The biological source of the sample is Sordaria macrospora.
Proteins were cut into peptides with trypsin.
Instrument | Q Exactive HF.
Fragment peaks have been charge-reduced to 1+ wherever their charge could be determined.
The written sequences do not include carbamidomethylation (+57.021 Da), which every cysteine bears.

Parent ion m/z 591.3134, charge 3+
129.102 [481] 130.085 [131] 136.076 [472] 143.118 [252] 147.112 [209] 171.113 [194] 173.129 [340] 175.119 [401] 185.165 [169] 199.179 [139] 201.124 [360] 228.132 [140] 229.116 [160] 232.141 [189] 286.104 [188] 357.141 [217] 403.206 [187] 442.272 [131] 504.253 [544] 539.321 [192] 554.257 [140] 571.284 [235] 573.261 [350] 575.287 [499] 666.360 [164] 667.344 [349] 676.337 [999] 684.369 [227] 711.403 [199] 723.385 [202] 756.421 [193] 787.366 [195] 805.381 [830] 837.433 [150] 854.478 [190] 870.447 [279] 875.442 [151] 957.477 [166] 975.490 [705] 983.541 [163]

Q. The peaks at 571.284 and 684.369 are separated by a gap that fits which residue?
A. The gap comes to 113.085. The residue that fits is leucine or isoleucine (L/I), residue mass 113.084.

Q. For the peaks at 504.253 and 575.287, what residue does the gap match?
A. Gap: 71.034 | Match: alanine (A) | Residue mass: 71.037

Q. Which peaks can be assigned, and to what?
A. y1 +R 175.119, y3 +NN 403.206, y4 +T 504.253, y5 +A 575.287, y6 +T 676.337, y7 +E 805.381, y9 +GL 975.490, b5 571.284, b6 +L 684.369, b8 +LG 854.478, y7-H2O 787.366, y9-H2O 957.477, b5-NH3 554.257, b6-H2O 666.360, b6-NH3 667.344, internal-LG-CO 143.118, internal-LG 171.113, internal-SI-CO 173.129, internal-SI 201.124

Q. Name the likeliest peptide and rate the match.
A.
* QQSINLLGLETATNNR 0.99